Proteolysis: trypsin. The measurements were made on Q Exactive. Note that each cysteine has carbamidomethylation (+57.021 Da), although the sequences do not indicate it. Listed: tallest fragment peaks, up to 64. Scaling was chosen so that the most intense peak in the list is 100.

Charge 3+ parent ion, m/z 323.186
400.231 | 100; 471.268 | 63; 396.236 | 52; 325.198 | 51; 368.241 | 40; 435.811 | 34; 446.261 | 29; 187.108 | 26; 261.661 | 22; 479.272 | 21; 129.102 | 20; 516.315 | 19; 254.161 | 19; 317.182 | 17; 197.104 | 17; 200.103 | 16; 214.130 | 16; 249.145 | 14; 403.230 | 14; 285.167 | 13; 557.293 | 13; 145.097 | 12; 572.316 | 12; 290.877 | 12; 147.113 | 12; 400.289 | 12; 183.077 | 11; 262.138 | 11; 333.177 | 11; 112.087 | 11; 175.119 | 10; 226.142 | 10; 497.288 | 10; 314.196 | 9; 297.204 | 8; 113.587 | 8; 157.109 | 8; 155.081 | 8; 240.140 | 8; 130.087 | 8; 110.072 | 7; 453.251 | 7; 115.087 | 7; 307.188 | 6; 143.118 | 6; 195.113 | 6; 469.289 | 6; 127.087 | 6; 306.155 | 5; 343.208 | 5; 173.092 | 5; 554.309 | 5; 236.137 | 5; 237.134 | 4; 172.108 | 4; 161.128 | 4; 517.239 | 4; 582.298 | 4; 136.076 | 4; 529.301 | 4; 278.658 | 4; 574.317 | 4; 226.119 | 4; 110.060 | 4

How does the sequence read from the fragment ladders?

The neutral mass calculated from the precursor m/z 323.186 and charge 3+ is 966.536 Da.

The y ions, taken from the C-terminus, build up from water plus a proton (19.018):
y2 187.108: +168.090 = a gap that fits A + P (order open)
y3 343.208: +156.100 = R
y4 400.231: +57.023 = G
y5 471.268: +71.037 = A
y6 572.316: +101.048 = T
Subtract the last y ion from the whole peptide (MH+): 395.23 = a gap that this step does not resolve

For the b series, read from the N-terminus and start from a proton (1.007):
b2 254.161: +253.154 = a gap that fits P + R (order open)
b3 325.198: +71.037 = A
b4 396.236: +71.038 = A
b5 497.288: +101.052 = T

Partial sequence: (253.154 Da)AATAGR(168.090 Da).

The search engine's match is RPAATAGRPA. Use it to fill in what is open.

The gap of 253.154 is RP, calculated 253.154.
The gap of 168.090 is PA, calculated 168.090.
Total: 966.536 Da calculated, 966.536 Da from the precursor.

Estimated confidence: confident, 99%
Peak identities: [(400.231, "y4"), (471.268, "y5"), (396.236, "b4"), (325.198, "b3"), (368.241, "a4"), (187.108, "y2"), (479.272, "b5-H2O"), (254.161, "b2"), (317.182, "precursor-H2O+++"), (214.130, "GR internal"), (249.145, "b5++"), (285.167, "AGR internal"), (145.097, "AT-CO internal"), (572.316, "y6"), (112.087, "immonium R-NH3"), (497.288, "b5"), (297.204, "a3"), (155.081, "AT-H2O internal"), (240.140, "b5-H2O++"), (307.188, "b3-H2O"), (469.289, "a5"), (343.208, "y3"), (173.092, "AT internal"), (554.309, "y6-H2O"), (236.137, "y5++"), (237.134, "b2-NH3"), (172.108, "y3++")]